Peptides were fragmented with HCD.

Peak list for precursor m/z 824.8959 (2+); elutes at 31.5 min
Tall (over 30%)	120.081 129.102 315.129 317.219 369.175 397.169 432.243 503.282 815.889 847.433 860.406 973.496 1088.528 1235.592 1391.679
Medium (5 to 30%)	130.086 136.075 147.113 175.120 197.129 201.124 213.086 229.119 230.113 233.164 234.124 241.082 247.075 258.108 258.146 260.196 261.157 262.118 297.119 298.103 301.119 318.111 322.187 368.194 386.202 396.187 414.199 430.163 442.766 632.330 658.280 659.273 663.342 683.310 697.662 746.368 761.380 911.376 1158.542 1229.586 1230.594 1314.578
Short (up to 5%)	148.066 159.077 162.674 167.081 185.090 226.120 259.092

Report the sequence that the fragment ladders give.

The precursor m/z of 824.8959 at charge 2+ translates to a neutral mass of 1647.777 Da.

Start at 19.018 (water plus a proton) and follow the y series from the C-terminus:
y1 147.113: +128.095 = K
y2 260.196: +113.083 = L/I
y3 317.219: +57.023 = G
y4 432.243: +115.024 = a gap consistent with D
y5 503.282: +71.039 = A
y6 632.330: +129.048 = E
y7 746.368: +114.038 = N
y8 860.406: +114.038 = N
y9 973.496: +113.090 = L/I
y10 1088.528: +115.032 = D
y11 1235.592: +147.064 = F
y? 1391.679: +156.087 = possibly R, or G + V
Remaining mass between the last y ion and MH+: 257.11 = possibly A + W, or E + Q

The b series goes from the N-terminus, and its starting value is a proton (1.007):
b2 258.108: +257.101 = possibly A + W, or C(+57.02) + P, or E + Q
b3 315.129: +57.021 = G
b4 414.199: +99.070 = V

Partial sequence: (257.101 Da)GVFDLNNEA(115.024 Da)GLK. L = Leu or Ile.

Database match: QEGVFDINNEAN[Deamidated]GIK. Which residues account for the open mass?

Gap 257.101 -> QE (257.101)
Gap 115.024 -> N[Deamidated] (115.027)
Peptide mass: 1647.774 Da (calculated).

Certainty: high, 99%
Interpreted peaks: 120.081 immonium F | 129.102 y1-H2O | 130.086 y1-NH3 | 147.113 y1 | 201.124 int. DI-CO | 229.119 int. DI | 230.113 a2 | 241.082 b2-NH3 | 258.108 b2 | 260.196 y2 | 297.119 b3-H2O | 298.103 b3-NH3 | 315.129 b3 | 317.219 y3 | 386.202 a4 | 396.187 b4-H2O | 397.169 b4-NH3 | 414.199 b4 | 432.243 y4 | 503.282 y5 | 632.330 y6 | 658.280 b6-H2O | 659.273 b6-NH3 | 746.368 y7 | 815.889 precursor-H2O++ | 860.406 y8 | 973.496 y9 | 1088.528 y10 | 1235.592 y11 | 1391.679 y13